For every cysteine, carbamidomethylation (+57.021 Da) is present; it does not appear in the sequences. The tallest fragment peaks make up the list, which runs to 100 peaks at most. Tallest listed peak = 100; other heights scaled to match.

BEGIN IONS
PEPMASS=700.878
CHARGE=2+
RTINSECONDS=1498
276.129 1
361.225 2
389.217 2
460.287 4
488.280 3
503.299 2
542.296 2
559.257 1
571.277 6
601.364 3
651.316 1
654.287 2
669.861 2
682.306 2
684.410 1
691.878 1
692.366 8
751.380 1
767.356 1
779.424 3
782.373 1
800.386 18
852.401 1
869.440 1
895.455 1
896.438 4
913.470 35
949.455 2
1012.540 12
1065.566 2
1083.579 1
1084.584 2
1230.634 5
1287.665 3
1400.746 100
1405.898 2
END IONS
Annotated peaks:
y5: 571.277
y7: 800.386
y8: 913.470
y9: 1012.540
y10: 1083.579
y10^2+: 542.296
y11: 1230.634
y12: 1287.665
b4: 389.217
b5: 488.280
b6: 601.364
y6-NH3: 682.306
y7-H2O: 782.373
y8-H2O: 895.455
y8-NH3: 896.438
y10-H2O: 1065.566
b7-H2O: 684.410
a4: 361.225
a5: 460.287
p-H2O^2+: 691.878
p-NH3^2+: 692.366
p: 1400.746
Ranked matches:
  LGFAVLTQGETHK 0.99
PTMs: none; Calculated mass: 1399.7460 Da; Protein match: asparagine--tRNA ligase (PDIGIT_LOCUS8044, A0A9W4XK71); Position in protein: 30-42; Species: Periconia digitata; Observed mass: 1399.741 Da; Specificity: one end was not made by the enzyme; Residues whose order the peaks leave open: T7-Q8, G9-K13

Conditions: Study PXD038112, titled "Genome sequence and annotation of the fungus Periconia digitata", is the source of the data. Organism of origin: Periconia digitata. Conditions of this sample: strain: Y3 (CNCM I-4278); material: mycelium. The sample was digested using trypsin. The peptides were measured on timsTOF Pro.